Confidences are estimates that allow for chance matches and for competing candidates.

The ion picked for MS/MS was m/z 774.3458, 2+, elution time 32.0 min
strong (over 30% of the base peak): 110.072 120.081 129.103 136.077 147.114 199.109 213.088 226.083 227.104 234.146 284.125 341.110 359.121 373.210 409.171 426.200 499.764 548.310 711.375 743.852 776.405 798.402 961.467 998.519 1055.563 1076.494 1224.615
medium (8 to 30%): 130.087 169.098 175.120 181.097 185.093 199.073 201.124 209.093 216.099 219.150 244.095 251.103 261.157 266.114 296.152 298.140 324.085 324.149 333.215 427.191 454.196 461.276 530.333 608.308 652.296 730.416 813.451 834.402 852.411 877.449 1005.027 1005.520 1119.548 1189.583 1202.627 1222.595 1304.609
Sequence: ENDIDYSYSQVSK
Confidence: 0.99
Close rivals: none found
Calculated mass: 1546.6787 Da
Mass error: -1.1 ppm
Bond coverage: 11 of 12
Neutral mass: 1546.677 Da
Peaks accounted for: y(1)-H2O = 129.10 | y(1)-NH3 = 130.09 | imm Y = 136.08 | y(1) = 147.11 | a(2) = 216.10 | b(2)-H2O = 226.08 | y(2) = 234.15 | b(2) = 244.10 | y(3) = 333.22 | b(3)-H2O = 341.11 | b(3) = 359.12 | b(4)-H2O = 454.20 | y(4) = 461.28 | y(5) = 548.31 | y(6) = 711.38 | y(7) = 798.40 | y(8) = 961.47 | y(9) = 1076.49 | y(10) = 1189.58 | y(11) = 1304.61

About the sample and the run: Protease used: trypsin. The technique used to fragment the peptides was HCD.